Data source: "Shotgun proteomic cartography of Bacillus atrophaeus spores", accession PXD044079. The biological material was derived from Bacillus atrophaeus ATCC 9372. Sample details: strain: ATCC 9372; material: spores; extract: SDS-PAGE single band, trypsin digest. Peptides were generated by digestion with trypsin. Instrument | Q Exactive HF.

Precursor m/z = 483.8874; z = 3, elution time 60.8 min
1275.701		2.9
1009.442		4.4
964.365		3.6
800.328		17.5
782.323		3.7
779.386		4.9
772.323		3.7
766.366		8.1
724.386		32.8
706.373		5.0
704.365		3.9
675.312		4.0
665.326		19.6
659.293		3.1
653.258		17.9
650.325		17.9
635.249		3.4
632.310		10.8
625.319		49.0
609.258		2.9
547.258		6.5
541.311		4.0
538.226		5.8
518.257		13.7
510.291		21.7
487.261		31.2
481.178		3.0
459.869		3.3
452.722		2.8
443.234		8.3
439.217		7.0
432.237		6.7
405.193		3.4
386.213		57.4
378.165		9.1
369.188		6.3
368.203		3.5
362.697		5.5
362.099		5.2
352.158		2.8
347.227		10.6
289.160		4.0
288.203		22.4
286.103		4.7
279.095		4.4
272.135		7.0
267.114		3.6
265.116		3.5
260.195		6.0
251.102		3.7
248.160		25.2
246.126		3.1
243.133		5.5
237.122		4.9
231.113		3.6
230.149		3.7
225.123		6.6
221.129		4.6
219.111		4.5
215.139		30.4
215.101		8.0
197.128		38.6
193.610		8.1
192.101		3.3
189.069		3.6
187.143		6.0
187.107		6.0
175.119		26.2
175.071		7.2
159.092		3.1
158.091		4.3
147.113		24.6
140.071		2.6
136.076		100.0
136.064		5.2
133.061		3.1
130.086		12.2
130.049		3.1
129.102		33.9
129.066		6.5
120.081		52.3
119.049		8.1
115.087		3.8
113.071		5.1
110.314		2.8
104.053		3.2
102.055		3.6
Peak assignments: 175.119 = y1 +R; 289.160 = y2 +N; 386.213 = y3 +P; 193.610 = y3²⁺; 487.261 = y4 +T; 650.325 = y5 +Y; 538.226 = b4; 653.258 = b5 +D; 800.328 = b6 +F; 158.091 = y1-NH3; 272.135 = y2-NH3; 368.203 = y3-H2O; 369.188 = y3-NH3; 632.310 = y5-H2O; 779.386 = y6-H2O; 1009.442 = y8-H2O; 405.193 = b3-H2O; 635.249 = b5-H2O; 782.323 = b6-H2O; 237.122 = int(YT-CO); 265.116 = int(YT); 362.099 = int(MDD); 104.053 = M immonium; 120.081 = F immonium; 136.076 = Y immonium
Suggested sequence: KYMDDFYTPNR
Probability: 0.99
Alternatives: nothing close
Elemental formula: C65H92N16O20S | Calculated monoisotopic mass: 1448.6395 Da | Matched intensity: 42% | Bond coverage: 7 of 10 | From protein: MlpA (BATR1942_06160, A0ABM5LWN6) | Protein's organism: Bacillus atrophaeus | Order not fixed by the main ion series: K1-D4
Likely also present: EIVDYVTK (2+), giving 147.113 = y1; 243.133 = b2; 248.160 = y2; 347.227 = y3; 510.291 = y4; 625.319 = y5; 724.386 = y6